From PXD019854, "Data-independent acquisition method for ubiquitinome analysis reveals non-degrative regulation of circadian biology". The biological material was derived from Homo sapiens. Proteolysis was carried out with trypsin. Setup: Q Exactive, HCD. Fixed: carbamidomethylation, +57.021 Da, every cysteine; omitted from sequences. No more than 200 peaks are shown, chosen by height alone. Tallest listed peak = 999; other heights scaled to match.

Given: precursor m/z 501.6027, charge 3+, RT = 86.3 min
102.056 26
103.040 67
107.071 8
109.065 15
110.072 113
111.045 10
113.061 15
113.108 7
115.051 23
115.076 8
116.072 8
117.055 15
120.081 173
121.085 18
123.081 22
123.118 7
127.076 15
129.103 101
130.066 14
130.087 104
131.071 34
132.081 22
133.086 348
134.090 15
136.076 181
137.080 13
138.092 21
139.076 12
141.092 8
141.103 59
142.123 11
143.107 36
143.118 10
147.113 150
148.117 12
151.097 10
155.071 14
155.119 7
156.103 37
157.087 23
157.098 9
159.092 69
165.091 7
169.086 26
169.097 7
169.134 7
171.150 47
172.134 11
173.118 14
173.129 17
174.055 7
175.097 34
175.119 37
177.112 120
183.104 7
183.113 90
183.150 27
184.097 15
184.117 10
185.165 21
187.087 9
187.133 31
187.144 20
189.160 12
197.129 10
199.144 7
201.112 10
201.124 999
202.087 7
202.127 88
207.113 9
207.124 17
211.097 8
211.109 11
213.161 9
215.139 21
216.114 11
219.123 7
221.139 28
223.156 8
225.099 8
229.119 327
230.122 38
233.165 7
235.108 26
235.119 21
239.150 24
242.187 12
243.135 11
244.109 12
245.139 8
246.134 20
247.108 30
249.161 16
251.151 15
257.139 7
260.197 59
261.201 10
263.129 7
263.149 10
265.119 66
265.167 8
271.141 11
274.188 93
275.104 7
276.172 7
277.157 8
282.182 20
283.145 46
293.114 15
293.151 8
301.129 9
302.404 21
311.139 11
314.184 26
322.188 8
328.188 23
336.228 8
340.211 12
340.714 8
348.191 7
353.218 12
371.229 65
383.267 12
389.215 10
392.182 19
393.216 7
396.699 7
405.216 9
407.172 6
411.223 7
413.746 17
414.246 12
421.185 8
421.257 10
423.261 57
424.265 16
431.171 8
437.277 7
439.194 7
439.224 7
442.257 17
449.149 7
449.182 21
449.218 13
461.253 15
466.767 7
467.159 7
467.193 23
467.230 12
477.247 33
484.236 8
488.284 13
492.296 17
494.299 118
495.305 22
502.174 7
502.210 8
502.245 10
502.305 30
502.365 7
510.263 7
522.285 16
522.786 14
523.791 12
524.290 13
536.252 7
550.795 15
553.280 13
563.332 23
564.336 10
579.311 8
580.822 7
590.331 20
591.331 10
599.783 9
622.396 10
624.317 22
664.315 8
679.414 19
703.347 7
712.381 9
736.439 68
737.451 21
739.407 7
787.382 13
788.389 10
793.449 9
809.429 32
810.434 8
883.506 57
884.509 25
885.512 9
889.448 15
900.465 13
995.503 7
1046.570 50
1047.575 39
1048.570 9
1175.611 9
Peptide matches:
#1 DLVEYFK[GG]AYIK (confidence 0.99)
Modifications: a diglycine remnant of ubiquitin on K7 | Chemical formula: C72H107N15O20 | Calculated mass: 1501.7817 Da | Precursor mass error: +3.1 ppm | Share of listed intensity explained: 53% | Bond coverage: 9 of 10 | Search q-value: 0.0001 | Protein: Atlastin-2 (ATL2, Q8NHH9) | Precursor neutral mass: 1501.786 Da | Stretches of unproven order: D1-L2
Identified fragments: 102.056 [imm(E)], 120.081 [imm(F)], 121.085 [imm(F) 13C], 129.103 [y1-H2O], 130.087 [y1-NH3], 136.076 [imm(Y)], 137.080 [imm(Y) 13C], 147.113 [y1], 148.117 [y1 13C], 185.165 [int. LV-CO], 201.124 [a2], 202.127 [a2 13C], 207.113 [int. AY-CO], 211.109 [b2-H2O], 213.161 [int. LV], 229.119 [b2], 230.122 [b2 13C], 235.108 [int. AY], 242.187 [y2-H2O], 249.161 [int. YI-CO], 260.197 [y2], 261.201 [y2 13C], 265.119 [int. EY-CO], 275.104 [int. EY-H2O], 277.157 [int. YI], 283.145 [int. YF-CO], 293.114 [int. EY], 311.139 [int. YF], 314.184 [int. K[GG]A], 328.188 [b3], 348.191 [int. AYI], 392.182 [int. VEY], 423.261 [y3], 424.265 [y3 13C], 439.224 [b4-H2O], 442.257 [y6++], 461.253 [int. FK[GG]A], 477.247 [int. K[GG]AY], 494.299 [y4], 495.305 [y4 13C], 553.280 [int. YFK[GG]], 590.331 [int. K[GG]AYI], 591.331 [int. K[GG]AYI 13C], 624.317 [int. YFK[GG]A], 736.439 [y5], 883.506 [y6], 884.509 [y6 13C], 885.512 [y6 13C2], 1046.570 [y7], 1047.575 [y7 13C], 1048.570 [y7 13C2], 1175.611 [y8]